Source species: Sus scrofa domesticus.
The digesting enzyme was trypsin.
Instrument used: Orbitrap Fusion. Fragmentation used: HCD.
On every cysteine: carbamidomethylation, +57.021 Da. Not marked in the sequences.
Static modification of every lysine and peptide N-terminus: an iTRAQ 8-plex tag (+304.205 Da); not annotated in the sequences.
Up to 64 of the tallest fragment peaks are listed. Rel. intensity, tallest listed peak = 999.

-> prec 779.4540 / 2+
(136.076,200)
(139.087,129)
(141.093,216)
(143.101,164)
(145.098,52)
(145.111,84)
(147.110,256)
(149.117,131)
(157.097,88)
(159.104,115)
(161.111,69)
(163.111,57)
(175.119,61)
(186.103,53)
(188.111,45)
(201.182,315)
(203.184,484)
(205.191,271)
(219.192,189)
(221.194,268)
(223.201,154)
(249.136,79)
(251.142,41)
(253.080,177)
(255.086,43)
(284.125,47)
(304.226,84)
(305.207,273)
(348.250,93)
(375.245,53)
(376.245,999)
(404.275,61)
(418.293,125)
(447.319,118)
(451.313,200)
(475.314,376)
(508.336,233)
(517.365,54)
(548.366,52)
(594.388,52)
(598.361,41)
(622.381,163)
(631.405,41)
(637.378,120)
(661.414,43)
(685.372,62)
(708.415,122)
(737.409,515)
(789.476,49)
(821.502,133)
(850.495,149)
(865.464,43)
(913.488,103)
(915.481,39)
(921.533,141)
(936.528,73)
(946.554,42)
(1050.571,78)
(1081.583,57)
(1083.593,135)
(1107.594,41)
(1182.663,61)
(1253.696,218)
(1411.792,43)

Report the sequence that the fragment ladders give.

The precursor appears at m/z 779.4540 with charge 2+; its neutral mass is 1556.893 Da.

For the y series, read from the C-terminus and start from water plus a proton (19.018):
y1 451.313: +432.295 = K(+304.21)
y2 508.336: +57.023 = G
y3 637.378: +129.042 = E
y4 708.415: +71.037 = A
y5 821.502: +113.087 = L/I
y6 936.528: +115.026 = D
y7 1083.593: +147.065 = F
y8 1182.663: +99.070 = V
Whole peptide (MH+) minus the last y ion: 375.24 = A with the terminal +304.21

Stepping through the b ions from the N-terminus, beginning from a proton (1.007):
b1 376.245: +375.238 = A with the terminal +304.21
b2 475.314: +99.069 = V
b3 622.381: +147.067 = F
b4 737.409: +115.028 = D
b5 850.495: +113.086 = L/I
b6 921.533: +71.038 = A
b7 1050.571: +129.038 = E
b8 1107.594: +57.023 = G
Remaining mass between the last b ion and MH+ - H2O: 432.30 = K(+304.21)

The match is the peptide AVFDLAEGK. Its calculated mass is 1556.902 Da. Caveat: nothing in these steps tells L from I.

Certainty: confident, 99%
Annotation:
a1 348.250
b1 376.245
a2 447.319
y1 451.313
b2 475.314
y2 508.336
a3 594.388
b3 622.381
y3 637.378
y4 708.415
b4 737.409
y5 821.502
b5 850.495
b6 921.533
y6 936.528
b7 1050.571
y7 1083.593
b8 1107.594
y8 1182.663